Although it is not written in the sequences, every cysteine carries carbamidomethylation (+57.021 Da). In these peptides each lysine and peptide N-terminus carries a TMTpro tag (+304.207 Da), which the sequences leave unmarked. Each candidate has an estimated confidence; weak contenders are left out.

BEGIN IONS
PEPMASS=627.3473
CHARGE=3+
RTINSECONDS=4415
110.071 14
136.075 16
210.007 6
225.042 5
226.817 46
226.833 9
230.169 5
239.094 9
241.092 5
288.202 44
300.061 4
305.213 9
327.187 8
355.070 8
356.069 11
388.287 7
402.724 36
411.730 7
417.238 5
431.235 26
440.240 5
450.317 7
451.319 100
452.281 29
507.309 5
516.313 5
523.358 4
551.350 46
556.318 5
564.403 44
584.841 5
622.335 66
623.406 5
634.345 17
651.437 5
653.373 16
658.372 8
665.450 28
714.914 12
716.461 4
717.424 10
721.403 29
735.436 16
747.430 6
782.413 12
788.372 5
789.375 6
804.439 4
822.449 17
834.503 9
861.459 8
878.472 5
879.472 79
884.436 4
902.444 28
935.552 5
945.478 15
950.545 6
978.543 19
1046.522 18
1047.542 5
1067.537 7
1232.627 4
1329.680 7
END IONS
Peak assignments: {"288.20": "y2", "516.31": "y4", "653.37": "y5", "327.19": "y5^2", "782.41": "y6", "945.48": "y7", "1046.52": "y8", "1232.63": "y10", "1329.68": "y11", "452.28": "b1", "551.35": "b2", "735.44": "b4", "834.50": "b5", "935.55": "b6", "717.42": "b4-H2O", "523.36": "a2", "110.07": "Imm-H", "136.08": "Imm-Y", "305.21": "whole tag"}
ID: FVPSVTYEHIDLR (99%)
Mods: only the fixed ones; Monoisotopic mass: 1879.0164 Da; Explained intensity: 28%; Bond coverage: 10 of 12; Protein match: ABC transporter, substrate binding protein (appA, Q6ML31); Protein positions: 297-309; Precursor neutral mass: 1879.020 Da; Order not fixed by the main ion series: I10-D11, L12-R13

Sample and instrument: The protein sample was treated with trypsin for digestion. The mass spectrometer used for acquisition was Orbitrap Fusion Lumos.